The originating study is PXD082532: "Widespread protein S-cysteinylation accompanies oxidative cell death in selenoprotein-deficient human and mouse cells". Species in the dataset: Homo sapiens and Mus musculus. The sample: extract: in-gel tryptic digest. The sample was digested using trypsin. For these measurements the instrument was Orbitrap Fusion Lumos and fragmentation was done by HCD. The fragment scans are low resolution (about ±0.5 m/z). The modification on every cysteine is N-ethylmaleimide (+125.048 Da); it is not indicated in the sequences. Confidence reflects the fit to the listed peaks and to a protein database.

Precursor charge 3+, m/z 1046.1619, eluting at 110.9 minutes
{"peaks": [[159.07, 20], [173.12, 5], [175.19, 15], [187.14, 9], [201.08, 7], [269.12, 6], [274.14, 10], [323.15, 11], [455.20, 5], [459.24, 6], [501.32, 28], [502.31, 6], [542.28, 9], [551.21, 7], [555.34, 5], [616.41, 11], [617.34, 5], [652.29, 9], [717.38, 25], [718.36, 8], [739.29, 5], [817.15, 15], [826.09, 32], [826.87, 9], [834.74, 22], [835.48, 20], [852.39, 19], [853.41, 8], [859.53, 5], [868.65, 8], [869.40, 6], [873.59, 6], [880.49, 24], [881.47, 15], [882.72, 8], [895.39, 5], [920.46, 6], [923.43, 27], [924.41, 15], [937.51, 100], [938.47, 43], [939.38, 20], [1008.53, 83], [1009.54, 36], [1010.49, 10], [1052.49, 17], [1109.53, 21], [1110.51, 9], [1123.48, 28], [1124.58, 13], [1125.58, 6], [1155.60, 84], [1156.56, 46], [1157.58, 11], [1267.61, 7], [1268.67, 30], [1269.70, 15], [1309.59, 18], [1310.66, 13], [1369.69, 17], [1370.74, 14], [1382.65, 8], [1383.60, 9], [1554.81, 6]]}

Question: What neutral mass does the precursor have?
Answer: That works out to 3135.464 Da: (m/z − 1.00728) × 3.

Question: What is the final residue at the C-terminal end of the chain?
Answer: Arginine, i.e. R.

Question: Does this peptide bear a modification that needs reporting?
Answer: None.

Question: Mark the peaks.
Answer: 175.19 y1, 274.14 y2, 501.32 y4, 616.41 y5, 717.38 y6, 880.49 y7, 937.51 y8, 1008.53 y9, 1155.60 y10, 1268.67 y11, 1369.69 y12, 1554.81 y14, 835.48 y15++, 201.08 b2, 852.39 b7, 1052.49 b9, 1123.48 b10, 1309.59 b11, 920.46 y8-NH3, 173.12 a2, 159.07 immonium W, 502.31 y4 13C, 617.34 y5 13C, 718.36 y6 13C, 853.41 b7 13C, 881.47 y7 13C, 938.47 y8 13C, 1009.54 y9 13C, 1124.58 b10 13C, 1156.56 y10 13C, 1269.70 y11 13C, 1310.66 b11 13C, 1370.74 y12 13C

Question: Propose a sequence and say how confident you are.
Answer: AEPPQCTSLAWSADGQTLFAGYTDNLVR [high, 99%]

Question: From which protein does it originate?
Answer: Small ribosomal subunit protein RACK1 (RACK1, P63244, Homo sapiens), residues 281 to 308.

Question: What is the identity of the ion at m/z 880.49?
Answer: That's y7 at m/z 880.49, in other words the last 7 residues (YTDNLVR), charge 1+.